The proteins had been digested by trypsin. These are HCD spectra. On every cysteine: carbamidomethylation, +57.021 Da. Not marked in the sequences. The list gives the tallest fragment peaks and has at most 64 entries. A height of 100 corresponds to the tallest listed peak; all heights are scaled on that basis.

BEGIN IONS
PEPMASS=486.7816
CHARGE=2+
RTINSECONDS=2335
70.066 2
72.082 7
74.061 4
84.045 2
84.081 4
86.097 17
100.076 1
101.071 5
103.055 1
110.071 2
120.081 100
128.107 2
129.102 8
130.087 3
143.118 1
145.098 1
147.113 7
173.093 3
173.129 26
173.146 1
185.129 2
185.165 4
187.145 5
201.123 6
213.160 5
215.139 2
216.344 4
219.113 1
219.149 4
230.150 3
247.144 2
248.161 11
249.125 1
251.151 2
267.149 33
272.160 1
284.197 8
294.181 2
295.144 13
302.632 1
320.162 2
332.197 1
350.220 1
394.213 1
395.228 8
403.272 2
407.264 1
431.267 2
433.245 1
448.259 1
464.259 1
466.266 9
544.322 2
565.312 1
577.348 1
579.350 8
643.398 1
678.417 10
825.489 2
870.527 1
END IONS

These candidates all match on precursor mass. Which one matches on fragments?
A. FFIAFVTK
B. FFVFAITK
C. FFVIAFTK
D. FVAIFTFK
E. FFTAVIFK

FFVIAFTK, choice C. b and y ion matches: 5 for A, 7 for B, 9 for C, 6 for D and 6 for E.

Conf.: 0.99
Identified fragments: V immonium (72.082), T immonium (74.061), K-NH3 immonium (84.081), L/I immonium (86.097), F immonium (120.081), y1-H2O (129.102), y1-NH3 (130.087), y1 (147.113), int. IA (185.129), int. VI-CO (185.165), int. VI (213.160), int. AF (219.113), int. FV-CO (219.149), y2-H2O (230.150), int. FV (247.144), y2 (248.161), int. FT (249.125), a2 (267.149), int. VIA (284.197), b2 (295.144), int. AFT (320.162), int. IAF (332.197), b3 (394.213), y3 (395.228), int. FVIA (431.267), int. IAFT (433.245), y4-H2O (448.259), y4 (466.266), y5 (579.350), y6 (678.417), y7 (825.489)
Probably co-isolated: TVATLTGGIVHLFK [z=3] - b2 (201.123), b3 (272.160), y2 (294.181), y3 (407.264), y4 (544.322), y5 (643.398)